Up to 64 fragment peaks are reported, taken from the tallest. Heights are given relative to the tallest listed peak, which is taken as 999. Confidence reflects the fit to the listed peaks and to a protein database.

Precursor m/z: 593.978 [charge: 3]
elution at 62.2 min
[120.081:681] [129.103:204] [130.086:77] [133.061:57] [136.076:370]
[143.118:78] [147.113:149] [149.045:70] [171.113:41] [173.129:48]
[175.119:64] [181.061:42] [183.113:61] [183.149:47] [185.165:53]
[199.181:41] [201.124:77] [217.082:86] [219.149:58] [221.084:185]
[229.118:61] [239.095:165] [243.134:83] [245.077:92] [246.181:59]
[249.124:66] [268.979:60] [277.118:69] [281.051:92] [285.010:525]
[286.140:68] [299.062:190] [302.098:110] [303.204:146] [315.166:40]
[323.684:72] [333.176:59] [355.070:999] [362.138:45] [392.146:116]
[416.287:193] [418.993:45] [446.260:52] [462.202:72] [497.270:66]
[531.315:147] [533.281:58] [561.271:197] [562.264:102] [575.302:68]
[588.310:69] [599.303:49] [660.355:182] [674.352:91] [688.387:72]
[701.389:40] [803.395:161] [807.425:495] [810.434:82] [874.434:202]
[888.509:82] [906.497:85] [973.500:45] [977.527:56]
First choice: KADM(ox)VIEAVFEDLGVK, 0.99
Molecular formula: C79H130N18O26S; Share of listed intensity explained: 45%; Backbone bonds with an ion: 13 of 15; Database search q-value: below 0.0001; Source protein: Trifunctional enzyme subunit alpha, mitochondrial (Hadha, Q8BMS1); Residues: 440-455; Precursor neutral mass: 1778.912 Da; Order not shown by the fragments: K1-D3
Ions assigned:
imm F 120.08
y1-H2O 129.10
y1-NH3 130.09
y1 147.11
b2-NH3 183.11
y2 246.18
internal DLG 286.14
y3 303.20
b3 315.17
internal DM(ox)V 362.14
internal FED 392.15
y4 416.29
b4 462.20
b5-CH4SO 497.27
y5 531.32
b5 561.27
y6 660.36
b6 674.35
b7 803.40
y7 807.43
b8-CH4SO 810.43
b8 874.43
y8 906.50
b9 973.50
y9 977.53

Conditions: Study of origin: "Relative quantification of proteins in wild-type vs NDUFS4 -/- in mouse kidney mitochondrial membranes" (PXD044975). Organism: Mus musculus. Proteolysis was carried out with trypsin. Acquisition details: instrument Q Exactive HF, fragmentation HCD.